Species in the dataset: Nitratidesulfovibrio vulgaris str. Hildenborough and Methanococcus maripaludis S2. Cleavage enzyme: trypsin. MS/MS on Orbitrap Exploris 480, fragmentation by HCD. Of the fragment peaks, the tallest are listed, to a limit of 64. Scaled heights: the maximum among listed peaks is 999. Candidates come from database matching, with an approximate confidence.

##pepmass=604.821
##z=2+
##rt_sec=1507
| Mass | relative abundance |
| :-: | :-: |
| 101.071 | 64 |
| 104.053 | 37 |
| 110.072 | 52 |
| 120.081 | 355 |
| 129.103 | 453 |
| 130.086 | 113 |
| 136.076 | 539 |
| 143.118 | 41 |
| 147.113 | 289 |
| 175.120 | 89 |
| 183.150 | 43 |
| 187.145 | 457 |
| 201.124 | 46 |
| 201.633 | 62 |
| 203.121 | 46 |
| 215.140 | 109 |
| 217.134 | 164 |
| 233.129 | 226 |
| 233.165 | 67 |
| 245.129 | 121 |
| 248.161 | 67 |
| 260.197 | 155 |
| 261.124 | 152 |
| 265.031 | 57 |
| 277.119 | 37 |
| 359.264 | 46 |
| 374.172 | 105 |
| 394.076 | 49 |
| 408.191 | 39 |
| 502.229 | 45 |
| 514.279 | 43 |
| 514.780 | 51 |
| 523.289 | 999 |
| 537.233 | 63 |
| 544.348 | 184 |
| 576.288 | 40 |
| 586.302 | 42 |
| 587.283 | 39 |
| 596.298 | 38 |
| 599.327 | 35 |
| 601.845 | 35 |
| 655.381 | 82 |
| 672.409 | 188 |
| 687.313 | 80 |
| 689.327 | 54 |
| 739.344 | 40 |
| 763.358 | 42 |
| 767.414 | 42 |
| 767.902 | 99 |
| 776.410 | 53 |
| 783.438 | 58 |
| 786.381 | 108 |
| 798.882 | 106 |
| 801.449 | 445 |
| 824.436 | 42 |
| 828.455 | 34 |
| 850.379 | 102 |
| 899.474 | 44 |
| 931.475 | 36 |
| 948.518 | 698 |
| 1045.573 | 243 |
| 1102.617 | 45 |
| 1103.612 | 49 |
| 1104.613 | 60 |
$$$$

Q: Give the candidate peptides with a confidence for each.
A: YPFEQGQVLK
Assignment confidence: very high, 99%

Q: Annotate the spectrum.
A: {"101.071": "Imm-Q", "120.081": "Imm-F", "129.103": "y1-H2O", "130.086": "y1-NH3", "136.076": "Imm-Y", "147.113": "y1", "217.134": "int(PF-CO)", "233.129": "a2", "245.129": "int(PF)", "260.197": "y2", "261.124": "b2", "277.119": "int(FE)", "359.264": "y3", "374.172": "int(PFE)", "408.191": "b3", "502.229": "int(PFEQ)", "514.279": "y9-H2O++", "514.780": "y9-NH3++", "523.289": "y9++", "537.233": "b4", "544.348": "y5", "596.298": "precursor-NH3++", "655.381": "y6-NH3", "672.409": "y6", "687.313": "int(PFEQGQ)", "783.438": "y7-H2O", "801.449": "y7", "850.379": "b7", "948.518": "y8", "1045.573": "y9"}